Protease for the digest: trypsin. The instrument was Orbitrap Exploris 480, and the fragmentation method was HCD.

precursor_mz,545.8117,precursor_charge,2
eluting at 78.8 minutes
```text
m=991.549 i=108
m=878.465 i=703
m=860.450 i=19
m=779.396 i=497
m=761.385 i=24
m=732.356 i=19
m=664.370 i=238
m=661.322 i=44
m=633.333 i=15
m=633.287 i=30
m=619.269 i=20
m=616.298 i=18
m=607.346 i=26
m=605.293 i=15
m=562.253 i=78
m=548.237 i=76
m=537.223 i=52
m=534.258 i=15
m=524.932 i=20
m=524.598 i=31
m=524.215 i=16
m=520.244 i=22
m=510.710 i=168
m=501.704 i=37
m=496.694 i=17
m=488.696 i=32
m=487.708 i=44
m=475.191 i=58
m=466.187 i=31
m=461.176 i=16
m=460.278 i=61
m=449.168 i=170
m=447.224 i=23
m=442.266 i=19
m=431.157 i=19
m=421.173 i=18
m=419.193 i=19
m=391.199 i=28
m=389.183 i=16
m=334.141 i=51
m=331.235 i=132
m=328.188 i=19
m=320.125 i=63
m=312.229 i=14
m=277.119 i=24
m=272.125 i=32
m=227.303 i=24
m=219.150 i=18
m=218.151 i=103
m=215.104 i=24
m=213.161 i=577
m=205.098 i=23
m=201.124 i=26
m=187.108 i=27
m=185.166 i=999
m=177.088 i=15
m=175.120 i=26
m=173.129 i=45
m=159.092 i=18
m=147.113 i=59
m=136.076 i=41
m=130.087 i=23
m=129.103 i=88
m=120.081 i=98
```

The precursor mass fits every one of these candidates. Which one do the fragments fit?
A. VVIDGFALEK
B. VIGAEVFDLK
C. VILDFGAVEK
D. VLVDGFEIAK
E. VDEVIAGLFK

Result: D, VLVDGFEIAK. How many b and y ions match? 7 for A, 4 for B, 4 for C, 11 for D and 3 for E.

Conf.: 99%
Fragment matches: imm. F (120.081); y1-H2O (129.103); y1-NH3 (130.087); y1 (147.113); a2 (185.166); VD-CO internal (187.108); y2-NH3 (201.124); GF internal (205.098); b2 (213.161); VD internal (215.104); y2 (218.151); VDG internal (272.125); FE internal (277.119); b3 (312.229); DGF internal (320.125); LVD internal (328.188); y3 (331.235); GFE internal (334.141); VDGF internal (419.193); y4-H2O (442.266); GFEI internal (447.224); DGFE internal (449.168); y4 (460.278); y5 (607.346); y6 (664.370); y7-H2O (761.385); y7 (779.396); y8-H2O (860.450); y8 (878.465); y9 (991.549)